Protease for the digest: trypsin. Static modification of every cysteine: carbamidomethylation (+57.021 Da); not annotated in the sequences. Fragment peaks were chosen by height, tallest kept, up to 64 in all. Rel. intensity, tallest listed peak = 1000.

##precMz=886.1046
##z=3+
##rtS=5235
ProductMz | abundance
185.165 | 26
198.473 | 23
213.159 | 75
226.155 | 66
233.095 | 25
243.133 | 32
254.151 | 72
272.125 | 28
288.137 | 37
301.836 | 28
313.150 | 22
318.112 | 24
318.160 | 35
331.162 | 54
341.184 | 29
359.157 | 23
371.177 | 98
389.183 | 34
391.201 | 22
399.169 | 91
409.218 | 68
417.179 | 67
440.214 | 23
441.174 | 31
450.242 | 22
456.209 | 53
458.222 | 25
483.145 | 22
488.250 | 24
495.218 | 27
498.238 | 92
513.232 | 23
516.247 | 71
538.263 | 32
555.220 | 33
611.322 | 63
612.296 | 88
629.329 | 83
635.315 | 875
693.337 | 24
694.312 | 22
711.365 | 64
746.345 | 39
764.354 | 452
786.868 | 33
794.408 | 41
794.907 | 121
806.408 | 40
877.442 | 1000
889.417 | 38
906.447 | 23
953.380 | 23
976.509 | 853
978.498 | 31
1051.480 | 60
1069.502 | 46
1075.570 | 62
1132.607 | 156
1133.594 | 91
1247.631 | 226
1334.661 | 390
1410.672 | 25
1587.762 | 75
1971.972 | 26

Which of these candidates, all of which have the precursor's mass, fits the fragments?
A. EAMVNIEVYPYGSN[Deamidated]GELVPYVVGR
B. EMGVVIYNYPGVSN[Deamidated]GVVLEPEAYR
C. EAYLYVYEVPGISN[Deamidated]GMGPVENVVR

Answer: B
The b and y ion matches total 0 for A, 18 for B and 0 for C.

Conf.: 0.99
Assigned peaks: 185.165 = int VI-CO, 213.159 = int VI, 233.095 = a2, 243.133 = int LE, 254.151 = int PGV, 272.125 = int N[Deamidated]GV, 288.137 = int MGV, 318.112 = b3, 318.160 = y5++, 341.184 = int PGVS, 359.157 = int GVSN[Deamidated], 389.183 = a4, 391.201 = int IYN, 399.169 = b4-H2O, 409.218 = y3, 417.179 = b4, 441.174 = int YNY, 456.209 = int PGVSN[Deamidated], 488.250 = a5, 498.238 = b5-H2O, 513.232 = int PGVSN[Deamidated]G, 516.247 = b5, 538.263 = y4, 611.322 = b6-H2O, 629.329 = b6, 635.315 = y5, 746.345 = y6-H2O, 764.354 = y6, 794.408 = y15++, 877.442 = y7, 889.417 = b8-NH3, 906.447 = b8, 976.509 = y8, 1051.480 = b9-H2O, 1069.502 = b9, 1075.570 = y9, 1132.607 = y10, 1247.631 = y11, 1334.661 = y12